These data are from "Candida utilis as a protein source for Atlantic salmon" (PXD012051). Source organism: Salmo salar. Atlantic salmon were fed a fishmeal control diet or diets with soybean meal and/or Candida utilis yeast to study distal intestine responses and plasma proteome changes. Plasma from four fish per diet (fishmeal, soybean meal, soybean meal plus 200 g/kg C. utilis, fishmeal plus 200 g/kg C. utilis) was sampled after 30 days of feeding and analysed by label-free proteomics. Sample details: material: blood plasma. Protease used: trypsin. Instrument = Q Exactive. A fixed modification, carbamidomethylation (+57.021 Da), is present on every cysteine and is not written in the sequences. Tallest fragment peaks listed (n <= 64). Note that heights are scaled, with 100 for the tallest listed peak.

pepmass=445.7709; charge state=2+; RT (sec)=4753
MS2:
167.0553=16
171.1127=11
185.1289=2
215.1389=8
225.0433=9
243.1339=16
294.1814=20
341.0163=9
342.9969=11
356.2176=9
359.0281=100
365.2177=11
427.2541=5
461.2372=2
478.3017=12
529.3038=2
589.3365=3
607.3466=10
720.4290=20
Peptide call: AVLELAFK
Confidence: almost certain, 99%
Modified residues: none
Chemical formula: C43H71N9O11
Calculated mass: 889.5273 Da
Error: -0.1 ppm
Matched intensity: 38%
Backbone bonds with an ion: 5 of 7
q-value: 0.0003
Protein match: Pentraxin-related protein PTX3 (LOC106613249, A0A1S3T2H8)
Position in protein: 221-228
Taxon: Salmo salar
Measured neutral mass: 889.527 Da
Residues the ladder does not order: A1-V2, F7-K8
Matched peaks:
171.1127,b2
294.1814,y2
356.2176,int LEL
365.2177,y3
427.2541,int LELA
461.2372,int ELAF
478.3017,y4
589.3365,y5-H2O
607.3466,y5
720.4290,y6